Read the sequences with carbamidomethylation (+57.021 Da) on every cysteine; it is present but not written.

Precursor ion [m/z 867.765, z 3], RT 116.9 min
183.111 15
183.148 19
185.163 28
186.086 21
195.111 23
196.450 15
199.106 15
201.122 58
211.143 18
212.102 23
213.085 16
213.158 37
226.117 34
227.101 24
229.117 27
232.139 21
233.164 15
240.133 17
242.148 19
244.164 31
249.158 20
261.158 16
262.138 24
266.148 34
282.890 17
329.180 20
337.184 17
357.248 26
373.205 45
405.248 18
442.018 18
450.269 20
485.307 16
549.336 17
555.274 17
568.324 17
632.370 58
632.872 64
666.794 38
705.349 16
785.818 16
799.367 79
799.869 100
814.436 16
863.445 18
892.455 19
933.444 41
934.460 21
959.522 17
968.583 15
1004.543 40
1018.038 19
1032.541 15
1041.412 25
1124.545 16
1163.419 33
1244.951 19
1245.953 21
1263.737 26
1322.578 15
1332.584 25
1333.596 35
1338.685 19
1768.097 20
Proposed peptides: {"VPETQPPAALPPAPEEADLTWEDK": "possible"}
Neutral mass: 2600.273 Da
Labelled peaks: 262.138 = y2 | 555.274 = b5 | 666.794 = y11^2 | 799.367 = y14^2 | 799.869 = y14^2 iso1 | 1004.543 = b10 | 1332.584 = y11 | 1333.596 = y11 iso1

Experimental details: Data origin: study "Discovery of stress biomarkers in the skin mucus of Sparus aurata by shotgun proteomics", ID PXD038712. In terms of species, the sample is from Sparus aurata. Recorded for this sample: material: skin mucus; treatment: hypoxia. Digestion of the proteins employed trypsin. The experiment used Q Exactive as its mass spectrometer.